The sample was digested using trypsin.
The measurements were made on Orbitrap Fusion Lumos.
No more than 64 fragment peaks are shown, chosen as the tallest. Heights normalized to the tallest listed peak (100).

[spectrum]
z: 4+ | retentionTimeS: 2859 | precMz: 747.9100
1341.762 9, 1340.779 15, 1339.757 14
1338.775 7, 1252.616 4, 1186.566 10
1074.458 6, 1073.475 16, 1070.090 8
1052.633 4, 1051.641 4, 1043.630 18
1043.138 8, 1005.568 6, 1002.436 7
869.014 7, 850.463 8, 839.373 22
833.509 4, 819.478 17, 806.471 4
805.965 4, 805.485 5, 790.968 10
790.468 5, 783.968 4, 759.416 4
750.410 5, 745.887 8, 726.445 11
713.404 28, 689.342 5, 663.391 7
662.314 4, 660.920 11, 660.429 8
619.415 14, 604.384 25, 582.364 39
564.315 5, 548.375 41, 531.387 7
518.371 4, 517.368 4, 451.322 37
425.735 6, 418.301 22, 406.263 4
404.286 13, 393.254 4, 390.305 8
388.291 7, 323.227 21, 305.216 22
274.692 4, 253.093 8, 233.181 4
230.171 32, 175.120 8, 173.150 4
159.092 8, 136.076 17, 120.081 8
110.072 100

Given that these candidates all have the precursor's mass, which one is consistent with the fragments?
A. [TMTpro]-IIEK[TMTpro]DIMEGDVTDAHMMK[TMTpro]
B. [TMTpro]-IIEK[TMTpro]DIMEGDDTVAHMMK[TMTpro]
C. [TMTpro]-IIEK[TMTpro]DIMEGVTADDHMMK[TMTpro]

C fits best.

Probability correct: 99%
Explained peaks: 451.322: y1 | 582.364: y2 | 713.404: y3 | 850.463: y4 | 425.735: y4^2 | 1252.616: y8 | 418.301: b1 | 531.387: b2 | 660.429: b3 | 604.384: b5^2 | 660.920: b6^2 | 726.445: b7^2 | 790.968: b8^2 | 819.478: b9^2 | 869.014: b10^2 | 1070.090: b14^2 | 759.416: b15^3 | 390.305: a1 | 253.093: int(DH) | 790.468: int(IEK[TMTpro]D) | 110.072: immonium H | 305.216: whole tag